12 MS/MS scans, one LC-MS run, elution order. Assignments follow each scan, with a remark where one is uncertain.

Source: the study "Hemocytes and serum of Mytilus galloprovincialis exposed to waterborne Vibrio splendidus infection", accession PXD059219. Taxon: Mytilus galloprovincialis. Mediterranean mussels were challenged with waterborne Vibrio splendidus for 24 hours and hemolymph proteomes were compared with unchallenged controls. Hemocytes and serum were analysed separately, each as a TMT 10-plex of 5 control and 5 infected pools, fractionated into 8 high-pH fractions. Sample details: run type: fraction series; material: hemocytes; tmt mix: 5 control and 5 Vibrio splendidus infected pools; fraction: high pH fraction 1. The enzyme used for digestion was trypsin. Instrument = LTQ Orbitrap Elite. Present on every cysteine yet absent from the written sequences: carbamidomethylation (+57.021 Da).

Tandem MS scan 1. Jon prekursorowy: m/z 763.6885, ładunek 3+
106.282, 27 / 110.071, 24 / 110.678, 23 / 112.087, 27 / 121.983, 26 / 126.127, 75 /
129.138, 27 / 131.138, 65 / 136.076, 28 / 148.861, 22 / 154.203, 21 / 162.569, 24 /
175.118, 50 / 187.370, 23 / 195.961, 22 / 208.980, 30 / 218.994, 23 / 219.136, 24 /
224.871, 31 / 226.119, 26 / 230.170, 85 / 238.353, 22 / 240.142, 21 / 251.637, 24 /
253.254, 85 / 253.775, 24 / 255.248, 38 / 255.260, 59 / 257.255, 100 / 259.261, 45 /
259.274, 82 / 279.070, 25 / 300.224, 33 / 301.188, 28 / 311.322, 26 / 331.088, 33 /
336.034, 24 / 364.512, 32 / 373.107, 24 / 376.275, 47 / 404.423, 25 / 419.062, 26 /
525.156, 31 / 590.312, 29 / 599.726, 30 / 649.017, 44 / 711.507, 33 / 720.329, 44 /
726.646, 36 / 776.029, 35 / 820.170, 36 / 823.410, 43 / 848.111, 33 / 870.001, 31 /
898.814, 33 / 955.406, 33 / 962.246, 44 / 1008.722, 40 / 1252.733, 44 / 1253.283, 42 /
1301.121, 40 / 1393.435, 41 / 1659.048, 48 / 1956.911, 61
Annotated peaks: none
Suggested sequence: not identified

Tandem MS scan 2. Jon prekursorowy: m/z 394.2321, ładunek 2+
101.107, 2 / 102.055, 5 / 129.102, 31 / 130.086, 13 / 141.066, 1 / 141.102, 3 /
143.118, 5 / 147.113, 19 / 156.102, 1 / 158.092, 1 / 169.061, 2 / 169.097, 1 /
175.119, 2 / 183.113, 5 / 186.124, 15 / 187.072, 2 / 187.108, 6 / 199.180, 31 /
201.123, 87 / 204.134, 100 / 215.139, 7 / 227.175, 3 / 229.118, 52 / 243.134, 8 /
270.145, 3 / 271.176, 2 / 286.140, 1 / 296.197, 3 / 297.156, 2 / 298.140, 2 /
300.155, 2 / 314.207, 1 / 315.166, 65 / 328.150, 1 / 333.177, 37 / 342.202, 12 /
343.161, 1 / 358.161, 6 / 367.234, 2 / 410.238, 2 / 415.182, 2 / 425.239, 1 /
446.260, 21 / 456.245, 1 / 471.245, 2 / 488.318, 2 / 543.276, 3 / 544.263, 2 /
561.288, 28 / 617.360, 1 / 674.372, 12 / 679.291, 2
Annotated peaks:
* 147.113 = y1
* 204.134 = y2
* 333.177 = y3
* 446.260 = y4
* 561.288 = y5
* 674.372 = y6
* 227.175 = b2
* 342.202 = b3
* 129.102 = y1-H2O
* 130.086 = y1-NH3
* 186.124 = y2-H2O
* 187.108 = y2-NH3
* 315.166 = y3-H2O
* 543.276 = y5-H2O
* 544.263 = y5-NH3
* 199.180 = a2
* 314.207 = a3
* 169.061 = EG-H2O internal
* 187.072 = EG internal
* 201.123 = LD-CO internal
* 215.139 = LE-CO internal
* 229.118 = LD internal
* 243.134 = LE internal
* 300.155 = LEG internal
* 358.161 = DLE internal
* 415.182 = DLEG internal
* 471.245 = LDLE internal
* 101.107 = immonium K
* 102.055 = immonium E
Suggested sequence: ILDLEGK [good, 90%]
Chemical formula: C35H62N8O12; Error: +1.2 ppm; Cleavages seen: 6 of 6

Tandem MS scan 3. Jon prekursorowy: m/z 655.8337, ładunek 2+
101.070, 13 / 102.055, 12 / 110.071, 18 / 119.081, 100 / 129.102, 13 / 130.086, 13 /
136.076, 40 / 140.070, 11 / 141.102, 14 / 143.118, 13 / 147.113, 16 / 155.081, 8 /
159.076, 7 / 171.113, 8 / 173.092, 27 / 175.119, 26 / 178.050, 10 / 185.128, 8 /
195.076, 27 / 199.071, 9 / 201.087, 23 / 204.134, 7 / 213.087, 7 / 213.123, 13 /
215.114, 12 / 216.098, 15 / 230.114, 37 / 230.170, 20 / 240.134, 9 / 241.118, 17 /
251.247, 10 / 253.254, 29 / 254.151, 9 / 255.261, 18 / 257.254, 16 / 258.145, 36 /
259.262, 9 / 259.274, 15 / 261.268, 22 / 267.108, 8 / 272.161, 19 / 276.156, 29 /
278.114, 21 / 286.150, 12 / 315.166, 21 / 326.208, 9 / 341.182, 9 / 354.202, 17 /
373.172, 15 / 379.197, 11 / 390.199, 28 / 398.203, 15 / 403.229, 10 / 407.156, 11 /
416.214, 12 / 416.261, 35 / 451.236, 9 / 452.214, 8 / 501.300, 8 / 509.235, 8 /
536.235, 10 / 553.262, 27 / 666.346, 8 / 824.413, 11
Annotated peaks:
* 147.113 = y1
* 276.156 = y2
* 390.199 = y3
* 553.262 = y4
* 666.346 = y5
* 824.413 = y7
* 230.114 = b2
* 129.102 = y1-H2O
* 130.086 = y1-NH3
* 258.145 = y2-H2O
* 373.172 = y3-NH3
* 536.235 = y4-NH3
* 213.087 = b2-NH3
* 254.151 = GLT-H2O internal
* 272.161 = GLT internal
* 407.156 = YNE internal
* 101.070 = immonium Q
* 102.055 = immonium E
* 136.076 = immonium Y
Suggested sequence: TQSGLTGIYNEK [firm, 98%]
Chemical formula: C56H91N15O21; Error: +1.1 ppm; Cleavages seen: 7 of 11; Protein: Uncharacterized protein (MGAL_10B037672, A0A8B6HSG2); Protein's organism: Mytilus galloprovincialis

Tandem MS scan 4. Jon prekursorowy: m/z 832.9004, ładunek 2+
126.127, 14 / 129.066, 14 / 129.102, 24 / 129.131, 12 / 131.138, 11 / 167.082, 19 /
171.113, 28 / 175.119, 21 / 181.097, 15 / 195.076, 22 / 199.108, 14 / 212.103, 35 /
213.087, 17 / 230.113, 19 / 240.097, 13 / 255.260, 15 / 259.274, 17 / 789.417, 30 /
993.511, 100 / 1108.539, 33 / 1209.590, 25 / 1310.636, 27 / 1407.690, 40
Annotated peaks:
* 175.119 = y1
* 789.417 = y7
* 993.511 = y9
* 1108.539 = y10
* 1209.590 = y11
* 1310.636 = y12
* 1407.690 = y13
* 240.097 = b2-H2O
* 230.113 = a2
* 171.113 = PT-CO internal
* 181.097 = PT-H2O internal
* 199.108 = PT internal
Suggested sequence: QEPTTDGFTVNSNVR [firm, 99%]
Chemical formula: C69H109N21O27; Error: +3.6 ppm; Cleavages seen: 7 of 14; Protein: Heparan sulfate proteoglycan 2 (Perlecan) (MGAL_10B082162, A0A8B6H9R0); Protein's organism: Mytilus galloprovincialis

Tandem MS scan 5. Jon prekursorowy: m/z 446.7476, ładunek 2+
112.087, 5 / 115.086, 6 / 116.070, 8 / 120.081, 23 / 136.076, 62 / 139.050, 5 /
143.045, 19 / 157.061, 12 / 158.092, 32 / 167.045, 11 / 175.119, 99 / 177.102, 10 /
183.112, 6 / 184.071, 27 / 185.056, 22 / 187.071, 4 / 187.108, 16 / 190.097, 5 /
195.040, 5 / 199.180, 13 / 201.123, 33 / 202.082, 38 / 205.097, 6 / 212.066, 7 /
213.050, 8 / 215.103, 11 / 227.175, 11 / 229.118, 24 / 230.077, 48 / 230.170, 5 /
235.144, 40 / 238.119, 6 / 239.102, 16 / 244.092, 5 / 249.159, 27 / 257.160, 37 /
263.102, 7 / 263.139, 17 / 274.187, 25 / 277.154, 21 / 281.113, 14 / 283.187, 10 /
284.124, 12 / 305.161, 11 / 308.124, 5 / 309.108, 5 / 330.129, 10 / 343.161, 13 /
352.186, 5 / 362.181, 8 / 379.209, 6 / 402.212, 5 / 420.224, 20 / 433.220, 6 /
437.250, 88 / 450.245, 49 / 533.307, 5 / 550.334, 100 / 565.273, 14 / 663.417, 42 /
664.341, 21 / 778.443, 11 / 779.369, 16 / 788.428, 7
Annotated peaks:
* 175.119 = y1
* 274.187 = y2
* 437.250 = y3
* 550.334 = y4
* 663.417 = y5
* 778.443 = y6
* 230.077 = b2
* 343.161 = b3
* 158.092 = y1-NH3
* 257.160 = y2-NH3
* 420.224 = y3-NH3
* 533.307 = y4-NH3
* 212.066 = b2-H2O
* 213.050 = b2-NH3
* 202.082 = a2
* 199.180 = LL-CO internal
* 201.123 = DL-CO internal
* 227.175 = LL internal
* 229.118 = DL internal
* 235.144 = YV-CO internal
* 249.159 = LY-CO internal
* 263.139 = YV internal
* 277.154 = LY internal
* 112.087 = immonium R-NH3
* 136.076 = immonium Y
Suggested sequence: NDLLYVR [firm, 98%]
Chemical formula: C40H65N11O12; Error: -0.9 ppm; Cleavages seen: 6 of 6; Protein: Putative C1q domain containing protein MgC1q76 (MgC1q76, F0V4B3); Protein's organism: Mytilus galloprovincialis

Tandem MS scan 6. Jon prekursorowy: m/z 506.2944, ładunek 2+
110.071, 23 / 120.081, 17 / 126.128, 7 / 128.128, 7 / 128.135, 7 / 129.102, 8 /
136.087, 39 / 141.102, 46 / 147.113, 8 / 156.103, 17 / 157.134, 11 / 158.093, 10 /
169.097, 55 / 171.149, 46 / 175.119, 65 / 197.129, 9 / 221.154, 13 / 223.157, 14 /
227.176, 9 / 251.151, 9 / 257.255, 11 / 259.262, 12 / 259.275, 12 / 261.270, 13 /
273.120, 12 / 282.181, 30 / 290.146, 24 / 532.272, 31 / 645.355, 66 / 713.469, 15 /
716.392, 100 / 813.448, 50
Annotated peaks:
* 175.119 = y1
* 290.146 = y2
* 532.272 = y4
* 645.355 = y5
* 716.392 = y6
* 813.448 = y7
* 158.093 = y1-NH3
* 273.120 = y2-NH3
* 171.149 = a2
* 141.102 = PA-CO internal
* 169.097 = PA internal
* 197.129 = VP internal
* 227.176 = LL internal
* 282.181 = PAL internal
Suggested sequence: VVPALLEDR [good, 95%]
Chemical formula: C45H78N12O14; Error: -1.8 ppm; Cleavages seen: 6 of 8; Protein: Uncharacterized protein (MGAL_10B014960, A0A8B6C4F2); Protein's organism: Mytilus galloprovincialis

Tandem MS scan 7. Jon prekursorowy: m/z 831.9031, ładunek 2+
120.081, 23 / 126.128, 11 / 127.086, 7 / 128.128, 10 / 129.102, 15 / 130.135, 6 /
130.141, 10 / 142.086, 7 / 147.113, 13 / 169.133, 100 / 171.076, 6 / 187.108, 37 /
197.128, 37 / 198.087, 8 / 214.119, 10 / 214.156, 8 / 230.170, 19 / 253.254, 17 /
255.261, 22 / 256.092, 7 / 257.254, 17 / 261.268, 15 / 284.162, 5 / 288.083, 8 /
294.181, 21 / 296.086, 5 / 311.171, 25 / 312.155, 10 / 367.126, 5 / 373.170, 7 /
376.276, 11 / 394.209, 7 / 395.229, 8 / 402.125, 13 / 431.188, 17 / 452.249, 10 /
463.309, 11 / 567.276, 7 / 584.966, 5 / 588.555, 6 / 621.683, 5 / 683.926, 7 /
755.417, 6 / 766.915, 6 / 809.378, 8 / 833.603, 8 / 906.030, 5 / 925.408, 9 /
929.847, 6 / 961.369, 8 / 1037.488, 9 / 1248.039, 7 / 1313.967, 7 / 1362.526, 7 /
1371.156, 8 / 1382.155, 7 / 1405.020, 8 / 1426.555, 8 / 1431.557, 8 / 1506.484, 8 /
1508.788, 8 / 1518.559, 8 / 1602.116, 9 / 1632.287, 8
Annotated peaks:
* 147.113 = y1
* 294.181 = y2
* 395.229 = y3
* 452.249 = y4
* 567.276 = y5
* 809.378 = y7
* 1037.488 = y9
* 312.155 = b3
* 129.102 = y1-H2O
* 187.108 = a2
* 284.162 = a3
* 120.081 = immonium F
Suggested sequence: DVPVNTIDNQDGTFK [firm, 99%]
Chemical formula: C71H111N19O27; Error: +1.2 ppm; Cleavages seen: 8 of 14; Protein: Calponin-homology (CH) domain-containing protein (MGAL_10B092334B, A0A8B6CEG0); Protein's organism: Mytilus galloprovincialis

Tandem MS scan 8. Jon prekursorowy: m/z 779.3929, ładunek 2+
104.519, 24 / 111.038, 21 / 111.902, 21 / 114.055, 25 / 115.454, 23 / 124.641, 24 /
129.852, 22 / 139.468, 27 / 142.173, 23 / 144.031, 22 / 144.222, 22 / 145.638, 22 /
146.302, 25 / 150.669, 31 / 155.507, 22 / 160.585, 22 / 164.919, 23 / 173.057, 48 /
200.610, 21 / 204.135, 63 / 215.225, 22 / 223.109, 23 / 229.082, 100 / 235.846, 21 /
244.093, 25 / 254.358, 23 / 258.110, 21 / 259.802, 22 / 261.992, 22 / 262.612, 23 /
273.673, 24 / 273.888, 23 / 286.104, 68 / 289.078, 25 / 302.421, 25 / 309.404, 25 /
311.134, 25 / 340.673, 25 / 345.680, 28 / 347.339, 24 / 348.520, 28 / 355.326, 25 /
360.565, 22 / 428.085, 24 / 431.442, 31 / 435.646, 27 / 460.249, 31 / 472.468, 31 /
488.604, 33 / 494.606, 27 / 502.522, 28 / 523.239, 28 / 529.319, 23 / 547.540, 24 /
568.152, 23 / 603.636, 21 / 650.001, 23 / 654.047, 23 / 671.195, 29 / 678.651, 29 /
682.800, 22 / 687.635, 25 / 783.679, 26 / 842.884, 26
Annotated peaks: none
Suggested sequence: unassigned

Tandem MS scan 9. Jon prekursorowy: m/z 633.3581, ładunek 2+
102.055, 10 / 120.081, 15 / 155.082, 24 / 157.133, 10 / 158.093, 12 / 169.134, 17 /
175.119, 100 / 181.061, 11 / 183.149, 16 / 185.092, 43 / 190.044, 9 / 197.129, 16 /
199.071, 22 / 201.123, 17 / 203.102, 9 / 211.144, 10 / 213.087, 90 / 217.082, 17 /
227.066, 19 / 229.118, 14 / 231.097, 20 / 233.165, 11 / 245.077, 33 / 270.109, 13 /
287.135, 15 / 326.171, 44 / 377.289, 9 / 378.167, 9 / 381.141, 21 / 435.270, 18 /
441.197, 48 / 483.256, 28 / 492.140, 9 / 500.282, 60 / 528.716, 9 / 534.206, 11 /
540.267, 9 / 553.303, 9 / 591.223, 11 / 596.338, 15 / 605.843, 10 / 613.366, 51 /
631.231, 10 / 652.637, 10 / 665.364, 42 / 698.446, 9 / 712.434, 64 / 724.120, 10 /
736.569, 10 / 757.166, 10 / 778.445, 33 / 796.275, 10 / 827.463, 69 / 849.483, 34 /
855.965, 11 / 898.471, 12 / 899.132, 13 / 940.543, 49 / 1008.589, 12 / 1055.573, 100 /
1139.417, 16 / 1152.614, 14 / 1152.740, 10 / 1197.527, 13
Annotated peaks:
* 175.119 = y1
* 500.282 = y4
* 613.366 = y5
* 712.434 = y6
* 827.463 = y7
* 940.543 = y8
* 1055.573 = y9
* 211.144 = b2
* 326.171 = b3
* 158.093 = y1-NH3
* 287.135 = y2-NH3
* 483.256 = y4-NH3
* 596.338 = y5-NH3
* 183.149 = a2
* 169.134 = PV-CO internal
* 185.092 = PD-CO internal
* 197.129 = PV internal
* 201.123 = DL-CO internal
* 213.087 = PD internal
* 229.118 = DL internal
* 441.197 = PDLD internal
* 540.267 = PDLDV internal
* 102.055 = immonium E
Suggested sequence: LPDLDVLPVER [firm, 99%]
Chemical formula: C57H96N14O18; Error: -0.8 ppm; Cleavages seen: 7 of 10; Protein: Leucine-rich repeat-containing protein 16 (MGAL_10B003826, A0A8B6BI20); Protein's organism: Mytilus galloprovincialis

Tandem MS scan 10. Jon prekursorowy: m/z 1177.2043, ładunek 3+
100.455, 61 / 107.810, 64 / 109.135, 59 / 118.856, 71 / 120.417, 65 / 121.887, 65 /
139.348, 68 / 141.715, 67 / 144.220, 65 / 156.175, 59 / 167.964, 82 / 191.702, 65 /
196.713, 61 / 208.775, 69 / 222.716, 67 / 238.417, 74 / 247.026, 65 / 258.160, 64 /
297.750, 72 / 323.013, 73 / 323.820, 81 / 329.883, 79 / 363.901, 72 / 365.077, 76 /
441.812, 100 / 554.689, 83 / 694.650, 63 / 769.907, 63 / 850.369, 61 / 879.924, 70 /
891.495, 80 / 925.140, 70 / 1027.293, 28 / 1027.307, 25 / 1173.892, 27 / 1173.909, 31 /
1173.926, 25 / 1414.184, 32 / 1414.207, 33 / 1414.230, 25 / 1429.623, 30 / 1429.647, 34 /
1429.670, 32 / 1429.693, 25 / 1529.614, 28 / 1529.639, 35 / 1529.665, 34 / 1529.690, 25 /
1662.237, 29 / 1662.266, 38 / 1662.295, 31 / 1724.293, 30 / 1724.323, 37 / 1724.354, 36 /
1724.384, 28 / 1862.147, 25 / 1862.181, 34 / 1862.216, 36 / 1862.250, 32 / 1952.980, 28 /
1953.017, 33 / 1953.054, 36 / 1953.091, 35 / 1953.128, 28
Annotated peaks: none
Suggested sequence: unidentified

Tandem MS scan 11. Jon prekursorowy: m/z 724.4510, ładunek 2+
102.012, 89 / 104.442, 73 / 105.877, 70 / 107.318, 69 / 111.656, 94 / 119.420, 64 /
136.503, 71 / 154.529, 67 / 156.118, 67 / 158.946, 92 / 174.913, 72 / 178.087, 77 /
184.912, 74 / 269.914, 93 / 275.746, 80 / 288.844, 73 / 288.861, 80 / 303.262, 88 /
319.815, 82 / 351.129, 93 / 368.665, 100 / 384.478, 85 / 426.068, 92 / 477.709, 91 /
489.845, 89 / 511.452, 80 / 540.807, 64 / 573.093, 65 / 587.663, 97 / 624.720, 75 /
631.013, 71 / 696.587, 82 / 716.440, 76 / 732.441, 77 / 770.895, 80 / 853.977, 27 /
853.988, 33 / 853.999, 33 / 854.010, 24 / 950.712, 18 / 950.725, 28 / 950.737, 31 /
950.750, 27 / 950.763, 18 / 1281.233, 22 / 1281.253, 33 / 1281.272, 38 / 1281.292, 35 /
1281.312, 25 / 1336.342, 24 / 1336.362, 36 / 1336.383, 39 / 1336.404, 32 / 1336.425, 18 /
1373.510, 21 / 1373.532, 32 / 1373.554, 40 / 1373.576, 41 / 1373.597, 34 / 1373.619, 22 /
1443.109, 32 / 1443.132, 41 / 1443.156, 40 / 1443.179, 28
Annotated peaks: none
Suggested sequence: unknown

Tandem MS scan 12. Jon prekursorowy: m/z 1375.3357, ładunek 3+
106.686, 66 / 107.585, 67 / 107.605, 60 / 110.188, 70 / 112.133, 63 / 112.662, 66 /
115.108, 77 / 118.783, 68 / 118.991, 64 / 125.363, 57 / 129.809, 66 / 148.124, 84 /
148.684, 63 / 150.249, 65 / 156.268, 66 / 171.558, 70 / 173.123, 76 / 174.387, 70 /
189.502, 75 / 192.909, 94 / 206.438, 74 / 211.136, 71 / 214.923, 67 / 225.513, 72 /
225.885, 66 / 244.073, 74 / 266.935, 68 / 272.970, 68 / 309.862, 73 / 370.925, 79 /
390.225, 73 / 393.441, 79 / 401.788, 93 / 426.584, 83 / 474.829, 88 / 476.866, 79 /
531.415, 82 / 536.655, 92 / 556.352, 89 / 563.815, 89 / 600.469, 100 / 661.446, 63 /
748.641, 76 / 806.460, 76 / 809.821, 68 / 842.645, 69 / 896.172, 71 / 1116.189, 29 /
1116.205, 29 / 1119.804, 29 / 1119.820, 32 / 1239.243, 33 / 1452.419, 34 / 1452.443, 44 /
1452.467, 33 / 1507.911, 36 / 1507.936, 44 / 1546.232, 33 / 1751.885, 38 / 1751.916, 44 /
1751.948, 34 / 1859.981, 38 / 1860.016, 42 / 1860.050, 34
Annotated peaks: none
Suggested sequence: no reliable match